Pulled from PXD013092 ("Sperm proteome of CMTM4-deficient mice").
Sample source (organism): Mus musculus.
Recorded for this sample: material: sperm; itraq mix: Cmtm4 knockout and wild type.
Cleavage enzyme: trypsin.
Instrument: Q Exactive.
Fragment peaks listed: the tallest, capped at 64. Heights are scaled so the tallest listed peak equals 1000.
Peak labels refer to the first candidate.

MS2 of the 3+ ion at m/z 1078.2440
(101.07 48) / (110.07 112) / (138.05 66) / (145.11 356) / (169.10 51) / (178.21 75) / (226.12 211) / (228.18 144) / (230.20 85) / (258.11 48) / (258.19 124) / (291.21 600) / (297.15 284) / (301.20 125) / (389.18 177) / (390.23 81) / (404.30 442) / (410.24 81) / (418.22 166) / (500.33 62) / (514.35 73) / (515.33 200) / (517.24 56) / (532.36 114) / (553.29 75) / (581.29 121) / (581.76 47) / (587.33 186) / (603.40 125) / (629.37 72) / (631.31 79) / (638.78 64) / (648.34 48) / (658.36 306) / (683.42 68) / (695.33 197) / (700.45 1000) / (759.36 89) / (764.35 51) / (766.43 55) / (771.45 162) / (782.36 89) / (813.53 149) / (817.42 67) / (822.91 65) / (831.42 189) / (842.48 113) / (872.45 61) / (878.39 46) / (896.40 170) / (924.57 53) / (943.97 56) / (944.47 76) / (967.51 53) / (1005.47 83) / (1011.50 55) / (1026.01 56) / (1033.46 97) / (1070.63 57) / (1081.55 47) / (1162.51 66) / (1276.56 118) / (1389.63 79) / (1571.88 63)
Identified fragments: 700.45: y5, 291.21: y1, 404.30: y2, 145.11: intact tag, 297.15: int(PAQ), 226.12: int(PQ), 515.33: y3-NH3, 695.33: b4, 831.42: b11++, 389.18: int(PQY), 896.40: b6, 418.22: b2, 813.53: y6, 603.40: y4, 258.19: b1, 581.29: b3, 1276.56: b9, 532.36: y3, 110.07: H immonium, 1033.46: b7, 782.36: b5, 759.36: int(PQYLEQ), 230.20: a1, 1005.47: a7, 390.23: a2, 410.24: int(QLPA), 631.31: int(PQYLE), 1389.63: b10, 944.47: b13++ iso1, 553.29: a3, 514.35: y3-H2O, 629.37: int(ENLK(+144.10)), 683.42: y5-NH3, 1162.51: b8, 822.91: b11-NH3++, 638.78: b9++, 1571.88: y12, 500.33: int(NLK(+144.10)), 1070.63: y8, 517.24: b7++, 943.97: b13++, 924.57: y7-NH3, 169.10: int(PA), 764.35: b5-H2O, 258.11: int(EQ), 101.07: Q immonium, 581.76: b8++, 878.39: b6-H2O
Leading candidate: (+144.10)-LC(+57.02)YNSNHENLK(+144.10)PQYLEQLPAQLK(+144.10)
Confidence in the match: near certain, 99%
PTMs: an iTRAQ 4-plex tag on the N-terminus, carbamidomethylation on C2, an iTRAQ 4-plex tag on K11 and an iTRAQ 4-plex tag on K23
Molecular formula: C136[13C]9H230N37[15N]3O41S
Calculated mass: 3231.7076 Da
Error: +0.8 ppm
Taxon: Mus musculus
Precursor neutral mass: 3231.710 Da
Stretches of unproven order: P12-Q13, Y14-L15, E16-Q17